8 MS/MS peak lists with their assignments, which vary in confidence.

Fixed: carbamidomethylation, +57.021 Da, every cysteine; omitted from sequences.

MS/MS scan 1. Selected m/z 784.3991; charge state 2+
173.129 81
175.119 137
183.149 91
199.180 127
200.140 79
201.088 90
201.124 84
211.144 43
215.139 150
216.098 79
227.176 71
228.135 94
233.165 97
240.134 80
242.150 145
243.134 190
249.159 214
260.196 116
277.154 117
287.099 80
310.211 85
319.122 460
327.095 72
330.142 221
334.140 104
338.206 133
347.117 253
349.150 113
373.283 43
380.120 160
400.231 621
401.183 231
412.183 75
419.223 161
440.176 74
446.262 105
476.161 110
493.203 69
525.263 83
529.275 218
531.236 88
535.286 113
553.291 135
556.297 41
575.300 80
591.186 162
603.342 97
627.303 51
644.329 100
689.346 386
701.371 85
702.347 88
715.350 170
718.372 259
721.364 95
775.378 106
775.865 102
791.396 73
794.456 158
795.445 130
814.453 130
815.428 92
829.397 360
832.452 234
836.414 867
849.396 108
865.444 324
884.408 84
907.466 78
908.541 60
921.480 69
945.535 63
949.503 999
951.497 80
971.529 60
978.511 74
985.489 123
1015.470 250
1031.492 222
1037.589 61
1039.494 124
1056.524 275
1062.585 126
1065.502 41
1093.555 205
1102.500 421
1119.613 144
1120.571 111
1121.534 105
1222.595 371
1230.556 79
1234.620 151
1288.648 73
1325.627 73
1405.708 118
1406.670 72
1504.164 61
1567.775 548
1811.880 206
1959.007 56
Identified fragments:
| m/z | ion |
|---|---|
| 175.119 | y1 |
| 400.231 | y3 |
| 529.275 | y4 |
| 715.350 | y5 |
| 829.397 | y6 |
| 1015.470 | y7 |
| 1102.500 | y8 |
| 1230.556 | y9 |
| 338.206 | b3 |
| 553.291 | b5 |
| 1039.494 | b8 |
| 1325.627 | y10-H2O |
| 535.286 | b5-H2O |
| 721.364 | b6-H2O |
| 310.211 | a3 |
| 775.378 | precursor-H2O++ |
| 775.865 | precursor-NH3++ |
Leading candidate: [Gln->pyro-Glu]-QIIQSWNWEPQR
ID confidence: probable, 90%

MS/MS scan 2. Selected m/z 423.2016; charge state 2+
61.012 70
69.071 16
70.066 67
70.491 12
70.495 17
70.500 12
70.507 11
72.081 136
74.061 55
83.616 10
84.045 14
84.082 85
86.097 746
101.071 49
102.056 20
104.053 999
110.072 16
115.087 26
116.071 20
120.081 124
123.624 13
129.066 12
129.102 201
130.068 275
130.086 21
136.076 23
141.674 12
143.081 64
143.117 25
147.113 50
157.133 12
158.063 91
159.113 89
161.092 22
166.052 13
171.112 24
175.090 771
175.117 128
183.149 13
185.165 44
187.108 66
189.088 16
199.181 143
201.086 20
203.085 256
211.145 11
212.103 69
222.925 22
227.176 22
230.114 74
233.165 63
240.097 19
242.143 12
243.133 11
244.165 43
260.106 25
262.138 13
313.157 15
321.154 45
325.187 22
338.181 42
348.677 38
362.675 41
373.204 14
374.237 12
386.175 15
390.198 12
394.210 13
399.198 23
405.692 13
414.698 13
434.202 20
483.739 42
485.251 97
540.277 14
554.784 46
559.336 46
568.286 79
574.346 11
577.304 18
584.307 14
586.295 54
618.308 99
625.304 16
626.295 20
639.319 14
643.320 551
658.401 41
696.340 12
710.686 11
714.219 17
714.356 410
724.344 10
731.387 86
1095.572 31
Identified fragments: none
Leading candidate: no peptide assigned

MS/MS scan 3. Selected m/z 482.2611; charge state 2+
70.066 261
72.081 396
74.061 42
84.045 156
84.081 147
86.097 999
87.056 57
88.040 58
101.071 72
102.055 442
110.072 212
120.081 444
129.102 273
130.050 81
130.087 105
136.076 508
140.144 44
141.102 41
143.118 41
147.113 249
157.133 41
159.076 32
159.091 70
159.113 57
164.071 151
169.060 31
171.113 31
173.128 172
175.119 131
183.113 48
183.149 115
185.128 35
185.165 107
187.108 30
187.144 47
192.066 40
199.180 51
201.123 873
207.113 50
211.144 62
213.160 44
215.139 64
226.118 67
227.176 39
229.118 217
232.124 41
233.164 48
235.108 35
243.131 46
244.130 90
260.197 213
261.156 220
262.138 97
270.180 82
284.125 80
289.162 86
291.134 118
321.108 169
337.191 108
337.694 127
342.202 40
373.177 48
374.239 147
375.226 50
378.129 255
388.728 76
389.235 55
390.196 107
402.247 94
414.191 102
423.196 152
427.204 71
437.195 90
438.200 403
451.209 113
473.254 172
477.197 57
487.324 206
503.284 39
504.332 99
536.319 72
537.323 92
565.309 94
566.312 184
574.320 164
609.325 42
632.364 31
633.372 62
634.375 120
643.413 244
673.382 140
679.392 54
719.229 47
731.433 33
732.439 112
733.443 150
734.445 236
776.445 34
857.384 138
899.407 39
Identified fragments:
| m/z | ion |
|---|---|
| 147.113 | y1 |
| 261.156 | y2 |
| 374.239 | y3 |
| 487.324 | y4 |
| 201.123 | b2 |
| 477.197 | b4 |
| 129.102 | y1-H2O |
| 130.087 | y1-NH3 |
| 244.130 | y2-NH3 |
| 183.113 | b2-H2O |
| 173.128 | a2 |
| 473.254 | precursor-H2O++ |
| 84.045 | imm. E-H2O |
| 84.081 | imm. K-NH3 |
| 86.097 | imm. L/I |
| 87.056 | imm. N |
| 102.055 | imm. E |
Leading candidate: SLM[Oxidation]ELINK
ID confidence: favoured, 75%
Alternatives: other (outside chance, 25%)

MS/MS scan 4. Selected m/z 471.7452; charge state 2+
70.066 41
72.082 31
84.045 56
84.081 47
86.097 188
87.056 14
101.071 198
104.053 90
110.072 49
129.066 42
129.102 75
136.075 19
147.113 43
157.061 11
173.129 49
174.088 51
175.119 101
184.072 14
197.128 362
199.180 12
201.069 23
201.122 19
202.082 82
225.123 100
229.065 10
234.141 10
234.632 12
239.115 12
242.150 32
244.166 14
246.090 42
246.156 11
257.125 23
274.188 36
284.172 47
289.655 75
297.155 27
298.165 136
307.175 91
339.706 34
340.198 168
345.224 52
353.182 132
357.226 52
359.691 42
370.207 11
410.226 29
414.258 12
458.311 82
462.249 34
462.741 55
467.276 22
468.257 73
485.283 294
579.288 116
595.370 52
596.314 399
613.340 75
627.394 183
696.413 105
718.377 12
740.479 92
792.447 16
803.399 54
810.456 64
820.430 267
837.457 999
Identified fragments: none
Leading candidate: not identified

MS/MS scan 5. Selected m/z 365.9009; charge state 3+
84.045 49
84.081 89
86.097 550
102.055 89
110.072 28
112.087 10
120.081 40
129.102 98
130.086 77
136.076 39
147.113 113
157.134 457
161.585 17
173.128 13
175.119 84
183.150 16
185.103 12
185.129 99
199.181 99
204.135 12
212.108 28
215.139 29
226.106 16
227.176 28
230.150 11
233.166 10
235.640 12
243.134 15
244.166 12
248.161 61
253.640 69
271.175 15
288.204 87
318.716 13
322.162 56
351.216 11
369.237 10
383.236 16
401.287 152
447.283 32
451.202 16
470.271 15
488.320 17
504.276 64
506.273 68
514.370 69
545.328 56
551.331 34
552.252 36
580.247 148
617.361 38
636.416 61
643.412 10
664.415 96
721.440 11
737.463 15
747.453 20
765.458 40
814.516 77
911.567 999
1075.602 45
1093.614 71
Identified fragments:
| m/z | ion |
|---|---|
| 147.113 | y1 |
| 248.161 | y2 |
| 545.328 | y5 |
| 351.216 | y6++ |
| 814.516 | y7 |
| 911.567 | y8 |
| 185.129 | b2 |
| 129.102 | y1-H2O |
| 130.086 | y1-NH3 |
| 230.150 | y2-H2O |
| 447.283 | y8-H2O++ |
| 157.134 | a2 |
| 215.139 | int IT |
| 551.331 | int PIRPS |
| 664.415 | int PIRPSI |
| 84.081 | imm. K-NH3 |
| 86.097 | imm. L/I |
| 112.087 | imm. R-NH3 |
Leading candidate: AIPIRPSITK
ID confidence: probable, 95%

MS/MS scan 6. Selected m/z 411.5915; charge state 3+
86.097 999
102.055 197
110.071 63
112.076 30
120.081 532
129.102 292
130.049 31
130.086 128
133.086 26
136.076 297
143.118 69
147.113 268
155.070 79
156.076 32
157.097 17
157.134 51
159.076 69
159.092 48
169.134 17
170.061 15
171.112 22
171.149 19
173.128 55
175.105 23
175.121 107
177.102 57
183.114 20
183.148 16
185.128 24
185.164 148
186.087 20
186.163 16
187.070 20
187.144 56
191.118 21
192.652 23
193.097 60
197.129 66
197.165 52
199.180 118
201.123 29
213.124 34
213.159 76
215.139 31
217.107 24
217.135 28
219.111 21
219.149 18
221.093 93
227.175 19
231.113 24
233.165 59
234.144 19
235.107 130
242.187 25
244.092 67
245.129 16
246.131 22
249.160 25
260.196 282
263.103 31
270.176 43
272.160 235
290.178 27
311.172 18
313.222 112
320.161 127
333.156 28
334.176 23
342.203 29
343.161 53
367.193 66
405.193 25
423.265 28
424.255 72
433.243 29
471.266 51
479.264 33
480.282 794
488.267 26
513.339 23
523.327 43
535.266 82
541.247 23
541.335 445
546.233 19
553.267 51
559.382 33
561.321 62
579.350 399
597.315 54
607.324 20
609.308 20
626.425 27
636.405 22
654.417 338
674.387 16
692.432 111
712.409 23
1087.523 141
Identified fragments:
| m/z | ion |
|---|---|
| 147.113 | y1 |
| 260.196 | y2 |
| 480.282 | y4 |
| 579.350 | y5 |
| 290.178 | y5++ |
| 692.432 | y6 |
| 313.222 | b3 |
| 541.335 | b5 |
| 654.417 | b6 |
| 129.102 | y1-H2O |
| 130.086 | y1-NH3 |
| 242.187 | y2-H2O |
| 183.114 | b2-NH3 |
| 523.327 | b5-H2O |
| 636.405 | b6-H2O |
| 513.339 | a5 |
| 626.425 | a6 |
| 157.097 | int VG |
| 157.134 | int AL-CO |
| 185.128 | int AL |
| 185.164 | int LV-CO |
| 193.097 | int GY-CO |
| 213.159 | int LV |
| 221.093 | int GY |
| 320.161 | int VGY |
| 334.176 | int GYI |
| 342.203 | int LVE |
| 433.243 | int LVGY |
| 86.097 | imm. L/I |
| 102.055 | imm. E |
| 136.076 | imm. Y |
Leading candidate: KALVELVGYIK
ID confidence: probable, 95%

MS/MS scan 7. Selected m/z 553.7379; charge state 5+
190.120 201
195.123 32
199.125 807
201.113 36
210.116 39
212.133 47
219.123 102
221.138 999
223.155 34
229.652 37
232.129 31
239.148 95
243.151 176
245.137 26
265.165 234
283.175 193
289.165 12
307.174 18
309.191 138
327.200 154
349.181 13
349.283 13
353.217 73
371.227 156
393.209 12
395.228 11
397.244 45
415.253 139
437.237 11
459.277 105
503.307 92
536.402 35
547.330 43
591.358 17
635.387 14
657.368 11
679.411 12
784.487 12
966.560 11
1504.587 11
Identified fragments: none
Leading candidate: no reliable match

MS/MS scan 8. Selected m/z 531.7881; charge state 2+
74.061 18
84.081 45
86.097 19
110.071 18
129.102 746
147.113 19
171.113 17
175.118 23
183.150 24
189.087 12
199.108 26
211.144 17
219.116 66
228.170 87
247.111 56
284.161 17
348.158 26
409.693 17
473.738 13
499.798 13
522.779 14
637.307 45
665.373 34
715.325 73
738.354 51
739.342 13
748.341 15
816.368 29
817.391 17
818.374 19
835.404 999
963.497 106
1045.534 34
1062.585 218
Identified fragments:
| m/z | ion |
|---|---|
| 175.118 | y1 |
| 637.307 | y5 |
| 738.354 | y6 |
| 835.404 | y7 |
| 963.497 | y8 |
| 228.170 | b2 |
| 817.391 | y7-H2O |
| 818.374 | y7-NH3 |
| 409.693 | y7-NH3++ |
| 473.738 | y8-NH3++ |
| 211.144 | b2-NH3 |
| 522.779 | precursor-H2O++ |
| 171.113 | int PT-CO |
| 199.108 | int PT |
| 74.061 | imm. T |
| 84.081 | imm. K-NH3 |
Leading candidate: VKPTNSFNR
ID confidence: probable, 95%

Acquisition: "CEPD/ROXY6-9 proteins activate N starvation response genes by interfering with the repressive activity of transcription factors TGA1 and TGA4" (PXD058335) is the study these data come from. The sample was prepared from Arabidopsis thaliana. Digestion enzyme: trypsin. Tandem mass spectra were obtained on Q Exactive HF. Multiply charged fragments may be listed at their singly charged m/z, since the data were charge-deconvoluted.